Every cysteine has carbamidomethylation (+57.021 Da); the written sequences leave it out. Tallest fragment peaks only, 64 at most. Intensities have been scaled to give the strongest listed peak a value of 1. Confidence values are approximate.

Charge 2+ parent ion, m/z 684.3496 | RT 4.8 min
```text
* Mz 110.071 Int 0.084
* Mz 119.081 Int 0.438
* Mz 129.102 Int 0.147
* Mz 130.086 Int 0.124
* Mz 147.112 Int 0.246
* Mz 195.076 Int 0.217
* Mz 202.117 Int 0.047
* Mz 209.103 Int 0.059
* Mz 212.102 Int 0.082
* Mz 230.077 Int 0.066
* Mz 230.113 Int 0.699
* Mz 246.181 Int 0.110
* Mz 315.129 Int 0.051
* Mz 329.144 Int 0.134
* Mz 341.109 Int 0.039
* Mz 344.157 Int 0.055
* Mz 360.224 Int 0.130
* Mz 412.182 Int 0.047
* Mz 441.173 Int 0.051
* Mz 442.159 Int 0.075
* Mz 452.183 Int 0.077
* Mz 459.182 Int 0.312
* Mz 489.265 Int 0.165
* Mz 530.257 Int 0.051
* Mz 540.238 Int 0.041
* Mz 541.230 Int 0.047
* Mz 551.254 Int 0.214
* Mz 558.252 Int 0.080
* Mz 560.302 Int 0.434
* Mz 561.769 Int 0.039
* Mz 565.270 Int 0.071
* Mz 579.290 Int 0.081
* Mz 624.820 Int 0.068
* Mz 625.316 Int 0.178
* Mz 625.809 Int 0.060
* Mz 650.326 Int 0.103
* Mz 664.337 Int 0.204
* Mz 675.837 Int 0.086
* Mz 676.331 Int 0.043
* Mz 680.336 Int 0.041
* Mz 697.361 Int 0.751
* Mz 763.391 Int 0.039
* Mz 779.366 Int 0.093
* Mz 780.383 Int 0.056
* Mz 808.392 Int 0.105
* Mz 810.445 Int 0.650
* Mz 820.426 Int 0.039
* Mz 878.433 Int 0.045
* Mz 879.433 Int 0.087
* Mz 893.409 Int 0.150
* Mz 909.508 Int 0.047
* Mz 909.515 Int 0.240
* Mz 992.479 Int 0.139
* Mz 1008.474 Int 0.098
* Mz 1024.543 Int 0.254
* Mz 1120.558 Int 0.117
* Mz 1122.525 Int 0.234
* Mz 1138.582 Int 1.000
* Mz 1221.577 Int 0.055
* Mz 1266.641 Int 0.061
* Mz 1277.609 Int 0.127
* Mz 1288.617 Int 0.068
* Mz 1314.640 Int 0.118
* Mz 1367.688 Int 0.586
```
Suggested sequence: TQNDVLHAENVK (prob. 99%)
Precursor mass error: +0.4 ppm | Observed mass: 1366.685 Da | Order not fixed by the main ion series: none
Annotation: 147.11 y1 | 246.18 y2 | 360.22 y3 | 489.27 y4 | 560.30 y5 | 697.36 y6 | 810.45 y7 | 909.52 y8 | 1024.54 y9 | 1138.58 y10 | 1266.64 y11 | 230.11 b2 | 344.16 b3 | 459.18 b4 | 558.25 b5 | 808.39 b7 | 879.43 b8 | 1008.47 b9 | 1122.53 b10 | 1221.58 b11 | 129.10 y1-H2O | 130.09 y1-NH3 | 680.34 y6-NH3 | 624.82 y11-H2O^2+ | 625.32 y11-NH3^2+ | 212.10 b2-H2O | 441.17 b4-H2O | 442.16 b4-NH3 | 540.24 b5-H2O | 541.23 b5-NH3 | 202.12 a2 | 530.26 a5 | 675.84 precursor-NH3^2+ | 1367.69 precursor | 209.10 internal HA | 230.08 internal ND | 315.13 internal AEN | 329.14 internal NDV | 110.07 H immonium

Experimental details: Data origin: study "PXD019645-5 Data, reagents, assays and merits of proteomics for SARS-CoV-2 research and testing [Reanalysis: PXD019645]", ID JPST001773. The protease here was trypsin. Acquisition instrument: Orbitrap Fusion Lumos.